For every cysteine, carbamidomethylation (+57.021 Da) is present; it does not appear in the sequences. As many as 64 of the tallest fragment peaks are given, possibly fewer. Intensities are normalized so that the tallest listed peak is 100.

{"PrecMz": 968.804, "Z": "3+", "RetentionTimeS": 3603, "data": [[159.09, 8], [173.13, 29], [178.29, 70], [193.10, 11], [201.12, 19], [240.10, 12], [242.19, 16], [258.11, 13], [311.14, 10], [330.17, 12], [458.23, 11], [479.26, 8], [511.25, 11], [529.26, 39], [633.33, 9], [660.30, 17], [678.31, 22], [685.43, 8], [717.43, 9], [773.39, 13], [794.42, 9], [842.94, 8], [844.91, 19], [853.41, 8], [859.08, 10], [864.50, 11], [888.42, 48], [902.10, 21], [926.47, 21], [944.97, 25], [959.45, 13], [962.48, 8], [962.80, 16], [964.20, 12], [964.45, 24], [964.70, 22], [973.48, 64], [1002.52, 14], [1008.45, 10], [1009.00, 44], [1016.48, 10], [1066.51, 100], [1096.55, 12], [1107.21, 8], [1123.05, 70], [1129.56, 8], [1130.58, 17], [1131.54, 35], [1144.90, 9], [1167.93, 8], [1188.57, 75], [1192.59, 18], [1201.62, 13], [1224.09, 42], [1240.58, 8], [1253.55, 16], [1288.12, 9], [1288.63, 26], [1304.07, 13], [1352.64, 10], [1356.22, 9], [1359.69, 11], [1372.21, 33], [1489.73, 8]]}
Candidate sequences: {"SIEQAMLDAGLSAEEASAGAHAAMINFAK": "99%"}
Elemental formula: C123H198N34O43S2 | Explained intensity: 65% | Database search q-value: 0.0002 | Taxon: Escherichia coli | Precursor neutral mass: 2903.390 Da | Order not shown by the fragments: S1-I2, A13-E15, A16-S17, G19-A20, H21-A22, A23-I25, N26-K29
Marked peaks: a2 (173.13) | b2 (201.12) | internal EQ-H2O (240.10) | internal EQ (258.11) | b3 (330.17) | b4 (458.23) | y4 (479.26) | b5-H2O (511.25) | b5 (529.26) | b6 (660.30) | b7 (773.39) | y7 (794.42) | y17(2+) (844.91) | y26(3+) (859.08) | b8 (888.42) | y27(3+) (902.10) | y19(2+) (944.97) | b9 (959.45) | precursor-H2O(3+) (962.80) | y20(2+) (973.48) | y9 (1002.52) | y21(2+) (1009.00) | b10 (1016.48) | y22(2+) (1066.51) | y23(2+) (1123.05) | b11 (1129.56) | y11 (1130.58) | y24(2+) (1188.57) | y12 (1201.62) | y25(2+) (1224.09) | y26(2+) (1288.12) | y26(2+) 13C (1288.63) | y27(2+) (1352.64) | y14 (1359.69)

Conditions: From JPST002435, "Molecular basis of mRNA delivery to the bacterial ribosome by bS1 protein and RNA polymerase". The sample analysed here came from Escherichia coli. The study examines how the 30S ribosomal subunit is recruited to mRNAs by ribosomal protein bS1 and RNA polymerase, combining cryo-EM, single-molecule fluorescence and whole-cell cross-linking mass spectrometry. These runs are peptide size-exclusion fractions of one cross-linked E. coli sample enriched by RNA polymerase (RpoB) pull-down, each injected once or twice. The sample: fraction: peptide SEC fraction 6. For digestion, trypsin was used. Fragmentation by HCD; spectra measured on Orbitrap Fusion Lumos.